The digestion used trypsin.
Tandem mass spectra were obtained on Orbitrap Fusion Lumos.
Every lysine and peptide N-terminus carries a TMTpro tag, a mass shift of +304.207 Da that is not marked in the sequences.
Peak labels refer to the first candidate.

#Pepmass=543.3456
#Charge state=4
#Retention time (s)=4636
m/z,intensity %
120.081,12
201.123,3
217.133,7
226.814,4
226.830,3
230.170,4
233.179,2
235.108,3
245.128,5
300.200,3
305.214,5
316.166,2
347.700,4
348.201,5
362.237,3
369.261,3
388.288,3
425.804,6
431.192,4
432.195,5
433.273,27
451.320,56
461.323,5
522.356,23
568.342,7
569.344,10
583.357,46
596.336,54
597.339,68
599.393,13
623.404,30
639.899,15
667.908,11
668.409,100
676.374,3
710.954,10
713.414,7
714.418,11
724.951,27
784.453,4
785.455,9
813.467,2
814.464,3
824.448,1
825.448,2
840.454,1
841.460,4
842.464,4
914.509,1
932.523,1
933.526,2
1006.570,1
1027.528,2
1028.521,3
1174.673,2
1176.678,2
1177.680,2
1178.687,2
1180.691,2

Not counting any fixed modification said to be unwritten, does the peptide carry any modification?
No modifications to list.

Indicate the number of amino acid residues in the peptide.
12 residues long.

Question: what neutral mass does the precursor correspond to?
2169.353 Da, i.e. (m/z − 1.00728) × 4.

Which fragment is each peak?
b7^2 = 668.409 | y1 = 451.320 | b5^2 = 583.357 | y3 = 623.404 | b8^2 = 724.951 | y2 = 522.356 | b6^2 = 639.899 | b2^2 = 425.804 | b3^2 = 461.323 | whole tag = 305.214 | b1^2 = 369.261 | VT internal = 201.123

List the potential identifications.
KIAEDLGLVTAK (0.99)
Probable co-eluting peptide: GAYPFADFK (3+, m/z 541.97): b2 = 433.273 | b3 = 596.336 | y3 = 713.414 | y4 = 784.453 | b5 = 840.454